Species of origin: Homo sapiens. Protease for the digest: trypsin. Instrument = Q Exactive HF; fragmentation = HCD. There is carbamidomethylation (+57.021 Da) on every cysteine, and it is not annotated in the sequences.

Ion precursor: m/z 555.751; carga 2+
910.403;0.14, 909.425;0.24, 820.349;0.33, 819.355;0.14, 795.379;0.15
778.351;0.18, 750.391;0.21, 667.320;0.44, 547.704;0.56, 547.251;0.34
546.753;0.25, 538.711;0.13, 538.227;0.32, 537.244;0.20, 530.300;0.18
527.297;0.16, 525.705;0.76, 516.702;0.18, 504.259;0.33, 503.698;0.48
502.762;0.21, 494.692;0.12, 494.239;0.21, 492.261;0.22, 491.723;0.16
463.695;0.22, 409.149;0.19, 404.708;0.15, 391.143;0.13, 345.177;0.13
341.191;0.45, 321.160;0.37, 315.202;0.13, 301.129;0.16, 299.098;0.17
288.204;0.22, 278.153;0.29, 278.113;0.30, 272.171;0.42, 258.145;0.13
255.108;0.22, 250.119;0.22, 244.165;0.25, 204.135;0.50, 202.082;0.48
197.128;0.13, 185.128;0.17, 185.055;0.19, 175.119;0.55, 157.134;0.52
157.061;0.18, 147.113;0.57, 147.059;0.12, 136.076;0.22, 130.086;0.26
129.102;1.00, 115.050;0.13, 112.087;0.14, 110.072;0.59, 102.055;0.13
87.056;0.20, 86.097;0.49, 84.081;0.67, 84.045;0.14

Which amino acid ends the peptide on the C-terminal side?
That is lysine (K).

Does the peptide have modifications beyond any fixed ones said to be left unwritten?
Nope.

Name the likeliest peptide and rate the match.
1. SNNQYYHGK (prob. 0.99)

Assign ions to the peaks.
84.045  immonium Q-17
84.081  immonium K-17
87.056  immonium N
110.072  immonium H
129.102  y1-18
130.086  y1-17
136.076  immonium Y
147.113  y1
185.055  b2-17
202.082  b2
204.135  y2
299.098  b3-17
341.191  y3
504.259  y4
667.320  y5
778.351  y6-17
795.379  y6
909.425  y7

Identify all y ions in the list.
y1, y2, y3, y4, y5, y6 and y7.

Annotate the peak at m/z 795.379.
m/z 795.379 is identified as y6, representing the last 6 residues (QYYHGK), charge 1+.

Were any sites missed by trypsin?
No missed sites.

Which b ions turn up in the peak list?
b2.